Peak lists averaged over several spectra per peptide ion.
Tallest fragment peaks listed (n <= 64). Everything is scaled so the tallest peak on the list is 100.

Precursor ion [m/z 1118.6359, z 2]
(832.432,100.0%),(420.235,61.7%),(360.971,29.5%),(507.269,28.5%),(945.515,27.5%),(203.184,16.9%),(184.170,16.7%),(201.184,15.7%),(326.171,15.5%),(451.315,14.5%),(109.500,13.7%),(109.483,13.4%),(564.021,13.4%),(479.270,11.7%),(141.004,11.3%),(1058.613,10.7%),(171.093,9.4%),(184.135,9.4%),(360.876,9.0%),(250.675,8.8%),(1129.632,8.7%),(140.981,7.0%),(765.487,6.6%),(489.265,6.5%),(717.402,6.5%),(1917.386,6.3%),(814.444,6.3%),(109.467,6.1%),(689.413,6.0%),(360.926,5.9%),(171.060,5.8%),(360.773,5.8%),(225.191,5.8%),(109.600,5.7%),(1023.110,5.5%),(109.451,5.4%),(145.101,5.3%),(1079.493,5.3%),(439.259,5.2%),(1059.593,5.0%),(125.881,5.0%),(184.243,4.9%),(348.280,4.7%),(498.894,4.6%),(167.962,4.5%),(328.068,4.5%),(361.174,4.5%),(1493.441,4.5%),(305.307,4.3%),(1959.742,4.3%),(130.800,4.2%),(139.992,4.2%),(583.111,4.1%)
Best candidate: (+304.21)-DSPLDIIAINDTGGVK(+304.21)
Certainty: high, 99%
Calculated monoisotopic mass: 2235.2572 Da
Explained intensity: 49%
Cleavages seen: 8 of 15
From protein: Glyceraldehyde-3-phosphate dehydrogenase GAPA1, chloroplastic (GAPA1, P25856)
Stretches of unproven order: P3-L4, I9-V15
What each peak is:
451.315,y1
420.235,b1
507.269,b2
717.402,b4
832.432,b5
945.515,b6
1058.613,b7
1129.632,b8
489.265,b2-H2O
479.270,a2
689.413,a4
326.171,int PLD
439.259,int PLDI

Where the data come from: Species sampled: Arabidopsis thaliana. The spectra were recorded with HCD fragmentation.